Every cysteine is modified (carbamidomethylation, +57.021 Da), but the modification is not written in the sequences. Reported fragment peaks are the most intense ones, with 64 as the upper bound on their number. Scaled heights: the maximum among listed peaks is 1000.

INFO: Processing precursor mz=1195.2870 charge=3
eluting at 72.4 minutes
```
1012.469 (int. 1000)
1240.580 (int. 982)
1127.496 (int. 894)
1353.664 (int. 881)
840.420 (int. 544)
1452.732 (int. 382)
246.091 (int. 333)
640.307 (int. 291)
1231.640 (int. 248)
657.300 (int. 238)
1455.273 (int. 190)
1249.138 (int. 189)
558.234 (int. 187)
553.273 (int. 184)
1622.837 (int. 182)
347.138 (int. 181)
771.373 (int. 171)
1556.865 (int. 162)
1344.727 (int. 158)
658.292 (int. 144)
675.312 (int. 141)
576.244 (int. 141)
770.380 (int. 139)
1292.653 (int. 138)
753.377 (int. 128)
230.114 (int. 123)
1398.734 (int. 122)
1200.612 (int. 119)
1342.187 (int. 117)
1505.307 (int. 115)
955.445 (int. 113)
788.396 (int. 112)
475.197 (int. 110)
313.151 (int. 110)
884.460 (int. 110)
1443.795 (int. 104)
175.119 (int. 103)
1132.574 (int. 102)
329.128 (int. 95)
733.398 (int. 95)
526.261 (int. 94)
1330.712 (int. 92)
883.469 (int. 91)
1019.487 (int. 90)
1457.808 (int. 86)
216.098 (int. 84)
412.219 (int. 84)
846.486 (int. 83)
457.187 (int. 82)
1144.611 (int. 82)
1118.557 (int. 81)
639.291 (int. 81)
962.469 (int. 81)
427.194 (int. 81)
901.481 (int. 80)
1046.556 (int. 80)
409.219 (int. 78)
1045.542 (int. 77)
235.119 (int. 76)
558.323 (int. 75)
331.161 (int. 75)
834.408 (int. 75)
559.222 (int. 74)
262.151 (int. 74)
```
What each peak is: 175.119 [y(1)+] | 262.151 [y(2)+] | 409.219 [y(3)+] | 553.273 [y(5)+] | 640.307 [y(6)+] | 840.420 [y(8)+] | 955.445 [y(9)+] | 1012.469 [y(10)+] | 1127.496 [y(11)+] | 1240.580 [y(12)+] | 1353.664 [y(13)+] | 1452.732 [y(14)+] | 1622.837 [y(16)+] | 1200.612 [y(23)++] | 1249.138 [y(24)++] | 1292.653 [y(25)++] | 1342.187 [y(26)++] | 1398.734 [y(27)++] | 1455.273 [y(28)++] | 246.091 [b(2)+] | 347.138 [b(3)+] | 475.197 [b(4)+] | 576.244 [b(5)+] | 675.312 [b(6)+] | 788.396 [b(7)+] | 901.481 [b(8)+] | 329.128 [b(3)-H2O+] | 457.187 [b(4)-H2O+] | 558.234 [b(5)-H2O+] | 559.222 [b(5)-NH3+] | 657.300 [b(6)-H2O+] | 658.292 [b(6)-NH3+] | 770.380 [b(7)-H2O+] | 771.373 [b(7)-NH3+] | 883.469 [b(8)-H2O+] | 884.460 [b(8)-NH3+] | 216.098 [internal-NT] | 230.114 [internal-TQ] | 235.119 [internal-PH] | 313.151 [internal-TQT-H2O] | 331.161 [internal-TQT]
First choice: MNTQTVLIVSPHAQLAEQGLVILDGDSLSGSFSR
Chance of being right: 99%
PTMs: none | Calculated monoisotopic mass: 3582.8352 Da | Mass error: +1.1 ppm | Bond coverage: 23 of 33 | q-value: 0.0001 | Source protein: AMMECR1 domain-containing protein (Q6EXA5) | Species: Dehalobacter restrictus | Neutral mass: 3582.839 Da | Residues the ladder does not order: M1-N2, H12-Q18, G19-L20, S27-L28, G30-S31

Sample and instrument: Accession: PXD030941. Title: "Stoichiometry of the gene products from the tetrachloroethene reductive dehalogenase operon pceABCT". The sample comes from Dehalobacter restrictus. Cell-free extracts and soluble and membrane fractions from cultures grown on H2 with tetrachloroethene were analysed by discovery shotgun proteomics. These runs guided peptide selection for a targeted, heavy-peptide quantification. The peptides result from digestion with trypsin. Spectra were acquired by HCD fragmentation; the instrument was Orbitrap Exploris 480.